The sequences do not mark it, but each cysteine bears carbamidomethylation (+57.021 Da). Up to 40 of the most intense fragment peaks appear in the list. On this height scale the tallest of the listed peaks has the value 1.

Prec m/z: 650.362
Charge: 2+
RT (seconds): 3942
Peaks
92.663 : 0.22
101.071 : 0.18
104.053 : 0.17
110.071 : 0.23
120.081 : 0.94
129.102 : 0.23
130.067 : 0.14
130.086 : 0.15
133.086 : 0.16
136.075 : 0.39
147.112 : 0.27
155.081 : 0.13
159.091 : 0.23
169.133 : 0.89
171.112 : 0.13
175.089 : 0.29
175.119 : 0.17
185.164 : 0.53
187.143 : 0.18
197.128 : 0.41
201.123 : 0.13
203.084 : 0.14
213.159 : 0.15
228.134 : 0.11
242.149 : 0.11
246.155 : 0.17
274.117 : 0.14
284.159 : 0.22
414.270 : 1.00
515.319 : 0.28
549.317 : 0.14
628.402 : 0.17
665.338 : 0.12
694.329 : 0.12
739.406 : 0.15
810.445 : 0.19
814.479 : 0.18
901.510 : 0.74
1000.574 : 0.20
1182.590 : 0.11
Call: MAPVSWITPGLK
Match confidence: confident, 99%
Mods: none
Formula: C61H98N14O15S
Explained intensity: 42%
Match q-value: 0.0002
Protein: Alpha-1B-glycoprotein (A1BG, P04217)
Location: 123-134
Precursor neutral mass: 1298.709 Da
Fragment matches: y1 at 147.112, y4 at 414.270, y5 at 515.319, y6 at 628.402, y7 at 814.479, y8 at 901.510, y9 at 1000.574, y10²⁺ at 549.317, b2 at 203.084, y1-H2O at 129.102, y1-NH3 at 130.086, a2 at 175.089, internal PVS at 284.159, imm. M at 104.053, imm. W at 159.091

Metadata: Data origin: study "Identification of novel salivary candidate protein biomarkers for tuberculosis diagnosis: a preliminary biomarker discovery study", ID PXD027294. Organism(s): Homo sapiens. Sample details: material: saliva. Proteolysis: trypsin. These are HCD spectra acquired on Q Exactive.